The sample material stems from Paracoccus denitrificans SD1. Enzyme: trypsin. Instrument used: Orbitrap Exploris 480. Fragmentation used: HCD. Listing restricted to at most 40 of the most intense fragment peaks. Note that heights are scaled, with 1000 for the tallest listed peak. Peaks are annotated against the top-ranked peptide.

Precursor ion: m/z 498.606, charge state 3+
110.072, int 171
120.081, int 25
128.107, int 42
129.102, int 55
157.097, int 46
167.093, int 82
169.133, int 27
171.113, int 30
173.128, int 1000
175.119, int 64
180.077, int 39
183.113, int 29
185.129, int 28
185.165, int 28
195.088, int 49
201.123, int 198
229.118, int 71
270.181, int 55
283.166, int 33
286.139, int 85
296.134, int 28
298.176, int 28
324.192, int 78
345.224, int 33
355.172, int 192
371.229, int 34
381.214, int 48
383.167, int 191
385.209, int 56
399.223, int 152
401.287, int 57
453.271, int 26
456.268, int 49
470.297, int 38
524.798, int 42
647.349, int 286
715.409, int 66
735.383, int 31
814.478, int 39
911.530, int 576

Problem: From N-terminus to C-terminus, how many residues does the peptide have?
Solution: 14 residues.

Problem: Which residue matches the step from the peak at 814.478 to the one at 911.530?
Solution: Observed 97.052, residue mass 97.053, matched to proline (P).

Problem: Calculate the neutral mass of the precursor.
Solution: It is 1492.796 Da, since (m/z − 1.00728) × 3 gives that value.

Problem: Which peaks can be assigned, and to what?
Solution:
  175.119 y(1) +R
  401.287 y(3) +LL
  715.409 y(6) +AQD
  814.478 y(7) +V
  911.530 y(8) +P
  456.268 y(8)^2
  524.798 y(9)^2 +H
  647.349 y(12)^2 +STG
  201.123 b(2) +SI
  183.113 b(2)-H2O
  173.128 a(2)
  167.093 int GH-CO
  171.113 int VA
  195.088 int GH
  229.118 int DL
  296.134 int TGH
  383.167 int STGH
  110.072 imm(H)

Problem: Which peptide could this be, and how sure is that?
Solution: SISTGHPVAQDLLR - 99%

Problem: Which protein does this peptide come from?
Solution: Binding-protein-dependent transport systems inner membrane component (Pden_1249, A1B1G0), residues 98 to 111.

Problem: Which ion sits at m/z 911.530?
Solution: m/z 911.530 represents y(8), namely the last 8 residues (PVAQDLLR), charge 1+.

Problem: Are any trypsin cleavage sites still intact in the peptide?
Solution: None present.